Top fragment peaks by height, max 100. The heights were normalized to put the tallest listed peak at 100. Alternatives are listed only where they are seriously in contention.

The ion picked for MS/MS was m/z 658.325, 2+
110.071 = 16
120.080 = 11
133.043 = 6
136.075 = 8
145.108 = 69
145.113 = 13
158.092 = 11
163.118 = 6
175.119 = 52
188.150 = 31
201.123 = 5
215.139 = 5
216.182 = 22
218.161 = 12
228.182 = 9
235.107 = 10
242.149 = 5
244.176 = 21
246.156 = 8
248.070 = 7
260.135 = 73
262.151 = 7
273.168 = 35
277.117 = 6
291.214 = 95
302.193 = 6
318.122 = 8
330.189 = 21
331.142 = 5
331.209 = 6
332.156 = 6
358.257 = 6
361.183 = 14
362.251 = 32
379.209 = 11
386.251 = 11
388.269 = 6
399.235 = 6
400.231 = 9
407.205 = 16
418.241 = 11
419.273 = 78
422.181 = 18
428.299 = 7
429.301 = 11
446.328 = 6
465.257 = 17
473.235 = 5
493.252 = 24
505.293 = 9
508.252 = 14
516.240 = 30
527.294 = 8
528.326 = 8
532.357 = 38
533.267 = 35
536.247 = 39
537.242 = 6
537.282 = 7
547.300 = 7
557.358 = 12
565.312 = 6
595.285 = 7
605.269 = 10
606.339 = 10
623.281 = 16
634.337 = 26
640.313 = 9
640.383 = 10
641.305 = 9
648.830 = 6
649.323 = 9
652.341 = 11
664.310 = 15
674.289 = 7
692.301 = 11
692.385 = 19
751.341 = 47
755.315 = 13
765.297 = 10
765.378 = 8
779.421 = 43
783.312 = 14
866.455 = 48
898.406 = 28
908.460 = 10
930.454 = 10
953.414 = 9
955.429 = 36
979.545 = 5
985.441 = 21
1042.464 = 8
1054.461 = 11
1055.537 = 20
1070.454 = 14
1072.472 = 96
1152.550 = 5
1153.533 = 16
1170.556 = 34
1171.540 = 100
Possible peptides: {"(+144.10)-VSSFSMPSSSR": "99%"}
Modifications: an iTRAQ 4-plex tag on the N-terminus
Calculated monoisotopic mass: 1314.6360 Da
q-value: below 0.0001
From protein: Inositol 1,4,5-trisphosphate-gated calcium channel ITPR3 (Itpr3, P70227)
Residues: 1830-1840
Taxon: Mus musculus
Observed mass: 1314.635 Da
Order not shown by the fragments: P7-S9
Fragment ions: y1+ = 175.12, y2+ = 262.15, y5+ = 533.27, y6+ = 664.31, y7+ = 751.34, y8+ = 898.41, y9+ = 985.44, y10+ = 1072.47, b1+ = 244.18, b2+ = 331.21, b3+ = 418.24, b4+ = 565.31, b5+ = 652.34, y1-NH3+ = 158.09, y3-NH3+ = 332.16, y5-NH3+ = 516.24, y10-H2O+ = 1054.46, b3-H2O+ = 400.23, b4-H2O+ = 547.30, b5-H2O+ = 634.34, b6-H2O+ = 765.38, a1+ = 216.18, parent-H2O++ = 649.32, immonium F = 120.08, cleaved tag = 145.11

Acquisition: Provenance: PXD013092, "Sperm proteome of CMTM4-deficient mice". Organism: Mus musculus. Conditions of this sample: material: sperm; itraq mix: Cmtm4 knockout and wild type. Cleavage enzyme: trypsin. These spectra were measured on Q Exactive.